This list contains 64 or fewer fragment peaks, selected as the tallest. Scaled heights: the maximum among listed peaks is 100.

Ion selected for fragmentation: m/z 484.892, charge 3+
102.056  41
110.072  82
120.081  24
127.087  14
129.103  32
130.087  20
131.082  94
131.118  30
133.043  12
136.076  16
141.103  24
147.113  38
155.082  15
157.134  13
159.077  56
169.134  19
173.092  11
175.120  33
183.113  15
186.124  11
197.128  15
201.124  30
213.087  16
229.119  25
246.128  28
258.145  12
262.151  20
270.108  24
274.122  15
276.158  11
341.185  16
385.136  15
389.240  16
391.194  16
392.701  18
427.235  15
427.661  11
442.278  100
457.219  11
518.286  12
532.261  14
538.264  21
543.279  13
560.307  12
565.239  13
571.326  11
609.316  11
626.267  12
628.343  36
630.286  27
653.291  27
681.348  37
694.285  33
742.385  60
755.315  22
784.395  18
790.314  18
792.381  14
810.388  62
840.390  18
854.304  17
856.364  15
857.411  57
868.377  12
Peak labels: 175.12 y1+, 262.15 y2+, 391.19 y3+, 538.26 y4+, 653.29 y5+, 543.28 b4+, 141.10 b2-H2O++, 102.06 imm E, 120.08 imm F
Candidate: K[Carbamidomethyl]LEDQEDFESR [speculative]

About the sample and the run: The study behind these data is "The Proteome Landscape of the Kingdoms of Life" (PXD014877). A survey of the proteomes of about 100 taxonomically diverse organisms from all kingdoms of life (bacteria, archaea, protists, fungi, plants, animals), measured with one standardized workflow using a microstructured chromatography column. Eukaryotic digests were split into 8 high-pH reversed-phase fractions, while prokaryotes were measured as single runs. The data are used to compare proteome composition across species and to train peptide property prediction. Digest: trypsin. Data were collected with HCD fragmentation on Q Exactive.